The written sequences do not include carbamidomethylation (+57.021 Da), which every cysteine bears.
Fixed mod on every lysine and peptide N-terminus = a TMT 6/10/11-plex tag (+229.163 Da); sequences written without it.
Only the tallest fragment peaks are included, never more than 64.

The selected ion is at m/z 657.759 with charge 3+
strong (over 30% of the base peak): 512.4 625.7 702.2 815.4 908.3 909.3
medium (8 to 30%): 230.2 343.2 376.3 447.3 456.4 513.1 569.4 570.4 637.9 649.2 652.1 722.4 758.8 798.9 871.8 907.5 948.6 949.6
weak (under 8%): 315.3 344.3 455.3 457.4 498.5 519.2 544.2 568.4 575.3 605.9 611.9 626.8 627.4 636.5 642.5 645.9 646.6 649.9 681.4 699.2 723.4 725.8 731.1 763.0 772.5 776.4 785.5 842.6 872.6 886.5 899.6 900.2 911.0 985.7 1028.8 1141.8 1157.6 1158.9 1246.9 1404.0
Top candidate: ILLPKPEFQAK [secure, 99%]
Chemical formula: C86[13C]12H162N17[15N]3O21 | Matched intensity: 54% | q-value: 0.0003 | Taxon: Paratrimastix pyriformis | Order taken from the database: P4-K5, P6-E7
Peak annotations:
| m/z | ion |
|---|---|
| 702.2 | y8++ |
| 815.4 | y10++ |
| 512.4 | b5++ |
| 625.7 | b7++ |
| 569.4 | b3 |
| 758.8 | y9++ |
| 948.6 | y6 |
| 456.4 | b2 |
| 798.9 | b10++ |
| 722.4 | y4 |
| 343.2 | b1 |
| 949.6 | y6 isotope |
| 652.1 | precursor-H2O+++ |
| 376.3 | y1 |
| 570.4 | b3 isotope |
| 447.3 | y2 |
| 763.0 | b9++ |
| 315.3 | a1 |
| 457.4 | b2 isotope |
| 699.2 | b8++ |
| 723.4 | y4 isotope |
| 575.3 | y3 |

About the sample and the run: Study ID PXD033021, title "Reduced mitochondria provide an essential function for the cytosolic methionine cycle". The analysed material came from Paratrimastix pyriformis. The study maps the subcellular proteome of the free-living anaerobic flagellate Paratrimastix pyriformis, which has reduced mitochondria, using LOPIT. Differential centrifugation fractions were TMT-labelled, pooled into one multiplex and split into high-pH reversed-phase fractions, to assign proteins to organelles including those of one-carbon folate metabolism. The sample: material: cells; tmt channels: differential centrifugation subcellular fractions (LOPIT). Digestion of the proteins employed trypsin. Fragmentation: CID; instrument: Orbitrap Fusion. MS2 resolution: low (0.5 m/z tolerance).